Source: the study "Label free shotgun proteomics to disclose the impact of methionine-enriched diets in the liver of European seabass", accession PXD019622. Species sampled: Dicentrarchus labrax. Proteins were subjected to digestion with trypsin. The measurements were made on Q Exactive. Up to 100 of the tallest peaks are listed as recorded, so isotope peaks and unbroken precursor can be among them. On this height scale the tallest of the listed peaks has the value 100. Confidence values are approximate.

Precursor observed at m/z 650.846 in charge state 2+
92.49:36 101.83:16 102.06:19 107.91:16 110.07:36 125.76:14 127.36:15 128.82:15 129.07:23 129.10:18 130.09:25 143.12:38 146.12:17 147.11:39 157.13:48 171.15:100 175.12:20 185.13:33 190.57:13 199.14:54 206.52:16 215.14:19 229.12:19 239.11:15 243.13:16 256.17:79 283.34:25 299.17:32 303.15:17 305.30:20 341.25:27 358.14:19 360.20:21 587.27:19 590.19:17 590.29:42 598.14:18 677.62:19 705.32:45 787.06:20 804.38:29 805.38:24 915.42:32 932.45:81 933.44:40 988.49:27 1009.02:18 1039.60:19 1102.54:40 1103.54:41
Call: VVGIQVDTEGAGR
Probability: 99%
Modified residues: none | Chemical formula: C54H93N17O20 | Monoisotopic mass: 1299.6783 Da | Matched intensity: 48% | Bond coverage: 8 of 12 | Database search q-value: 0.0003 | Source protein: DNA replication licensing factor MCM5 (mcm5, A0A8C4IS48) | Position in protein: 299-311 | Taxon: Dicentrarchus labrax | Residues the ladder does not order: T8-E9, G10-G12
Fragment assignments: 102.06 imm. E, 171.15 a2, 175.12 y1, 199.14 b2, 256.17 b3, 299.17 internal-GIQ, 360.20 y4, 590.29 y6, 705.32 y7, 804.38 y8, 805.38 y8 M+1, 915.42 y9-NH3, 932.45 y9, 933.44 y9 M+1, 1102.54 y11, 1103.54 y11 M+1